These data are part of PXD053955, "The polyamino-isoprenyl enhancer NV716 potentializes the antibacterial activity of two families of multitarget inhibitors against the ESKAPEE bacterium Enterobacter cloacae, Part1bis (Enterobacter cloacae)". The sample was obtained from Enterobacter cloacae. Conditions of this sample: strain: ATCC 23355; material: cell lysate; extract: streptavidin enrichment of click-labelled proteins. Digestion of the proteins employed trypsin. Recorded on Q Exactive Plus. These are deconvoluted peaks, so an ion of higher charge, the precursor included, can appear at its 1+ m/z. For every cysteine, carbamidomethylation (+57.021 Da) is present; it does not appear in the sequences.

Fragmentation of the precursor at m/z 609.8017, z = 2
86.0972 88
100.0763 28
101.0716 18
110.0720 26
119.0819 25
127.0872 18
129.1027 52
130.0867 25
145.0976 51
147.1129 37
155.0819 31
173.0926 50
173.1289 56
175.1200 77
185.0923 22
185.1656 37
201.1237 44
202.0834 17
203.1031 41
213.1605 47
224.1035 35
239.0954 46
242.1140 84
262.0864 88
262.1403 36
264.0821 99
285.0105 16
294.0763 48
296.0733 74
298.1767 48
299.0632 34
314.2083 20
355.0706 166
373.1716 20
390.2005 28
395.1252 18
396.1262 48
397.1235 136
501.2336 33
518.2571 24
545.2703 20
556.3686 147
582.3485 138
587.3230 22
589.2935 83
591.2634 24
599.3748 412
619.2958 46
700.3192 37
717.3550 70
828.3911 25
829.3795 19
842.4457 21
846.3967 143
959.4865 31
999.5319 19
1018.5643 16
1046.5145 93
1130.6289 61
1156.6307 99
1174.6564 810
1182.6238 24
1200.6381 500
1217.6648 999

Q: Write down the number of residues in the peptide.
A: The peptide has 11 residues.

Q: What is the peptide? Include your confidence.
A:
#1 ATSLEQAQQDK [near certain, 99%]

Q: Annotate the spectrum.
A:
| m/z | ion |
|---|---|
| 846.3967 | y7 |
| 1046.5145 | y9 |
| 86.0972 | Imm-L/I |
| 242.1140 | b3-H2O |
| 589.2935 | y5 |
| 717.3550 | y6 |
| 129.1027 | y1-H2O |
| 145.0976 | a2 |
| 173.0926 | b2 |
| 147.1129 | y1 |
| 262.1403 | y2 |
| 501.2336 | y4-NH3 |
| 959.4865 | y8 |
| 155.0819 | b2-H2O |
| 390.2005 | y3 |
| 828.3911 | y7-H2O |
| 130.0867 | y1-NH3 |
| 518.2571 | y4 |
| 373.1716 | y3-NH3 |
| 101.0716 | Imm-Q |